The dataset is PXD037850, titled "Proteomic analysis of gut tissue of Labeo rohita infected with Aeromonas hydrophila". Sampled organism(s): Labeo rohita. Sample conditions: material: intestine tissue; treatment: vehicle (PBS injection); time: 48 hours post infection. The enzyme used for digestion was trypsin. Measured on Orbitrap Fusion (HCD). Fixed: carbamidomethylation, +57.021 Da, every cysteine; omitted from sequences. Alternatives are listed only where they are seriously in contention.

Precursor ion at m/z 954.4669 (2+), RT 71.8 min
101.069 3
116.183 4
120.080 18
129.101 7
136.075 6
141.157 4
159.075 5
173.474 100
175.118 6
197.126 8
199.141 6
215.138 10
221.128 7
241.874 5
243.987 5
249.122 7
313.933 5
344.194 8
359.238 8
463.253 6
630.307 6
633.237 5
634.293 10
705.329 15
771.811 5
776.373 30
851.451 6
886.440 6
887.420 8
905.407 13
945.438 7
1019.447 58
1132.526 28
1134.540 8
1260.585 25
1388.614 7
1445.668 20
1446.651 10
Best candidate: LTFTGQQINEAACDLAR (near certain)
Modified residues: only the fixed ones
Chemical formula: C80H130N24O28S
Bond coverage: 11 of 16
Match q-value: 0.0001
Stretches of unproven order: L1-T2, F3-T4, G5-Q6, C13-D14, L15-A16
Peaks accounted for:
imm. Q 101.07
imm. F 120.08
internal-TG 159.08
y1 175.12
b2-H2O 197.13
b2 215.14
internal-TF-CO 221.13
internal-TF 249.12
b3-H2O 344.19
y3 359.24
b4 463.25
y5 634.29
y6 705.33
y7 776.37
y8 905.41
y9 1019.45
y10 1132.53
y11 1260.59
y13 1445.67